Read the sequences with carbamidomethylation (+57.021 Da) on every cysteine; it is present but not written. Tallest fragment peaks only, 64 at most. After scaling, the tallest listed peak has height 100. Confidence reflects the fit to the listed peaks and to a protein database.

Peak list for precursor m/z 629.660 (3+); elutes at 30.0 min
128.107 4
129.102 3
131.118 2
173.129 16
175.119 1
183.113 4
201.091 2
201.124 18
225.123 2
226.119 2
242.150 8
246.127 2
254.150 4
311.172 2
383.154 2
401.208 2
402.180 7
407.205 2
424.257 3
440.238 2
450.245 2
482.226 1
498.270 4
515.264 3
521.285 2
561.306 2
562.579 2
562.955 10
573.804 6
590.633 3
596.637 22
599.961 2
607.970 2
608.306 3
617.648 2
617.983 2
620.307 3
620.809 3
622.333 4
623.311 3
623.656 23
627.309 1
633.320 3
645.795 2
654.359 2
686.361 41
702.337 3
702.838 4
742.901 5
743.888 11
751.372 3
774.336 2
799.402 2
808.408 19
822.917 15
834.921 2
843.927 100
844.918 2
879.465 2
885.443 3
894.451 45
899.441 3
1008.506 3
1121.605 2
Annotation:
* 173.129 = a2
* 175.119 = y1
* 183.113 = b2-H2O
* 201.124 = b2
* 254.150 = b3-H2O
* 401.208 = b4
* 440.238 = b8^2
* 450.245 = y3
* 521.285 = y4
* 561.306 = y9^2
* 562.955 = y14^3
* 596.637 = y15^3
* 622.333 = y5
* 623.656 = parent-H2O^3
* 633.320 = b11^2
* 686.361 = y11^2
* 743.888 = y12^2
* 751.372 = y6
* 799.402 = y13-H2O^2
* 808.408 = y13^2
* 834.921 = y14-H2O^2
* 843.927 = y14^2
* 879.465 = b8
* 885.443 = y15-H2O^2
* 894.451 = y15^2
* 1008.506 = b9
* 1121.605 = y9
Putative IDs:
- VTAEDLHLEKETAFQR - 99%
Molecular formula: C82H131N23O28
Calculated monoisotopic mass: 1885.9534 Da
Matched intensity: 75%
Bond coverage: 13 of 15
Observed mass: 1885.958 Da
Stretches of unproven order: L6-H7, F14-Q15

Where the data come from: Sample details: run type: standard. The method of fragmentation was HCD. Material: synthetic peptides.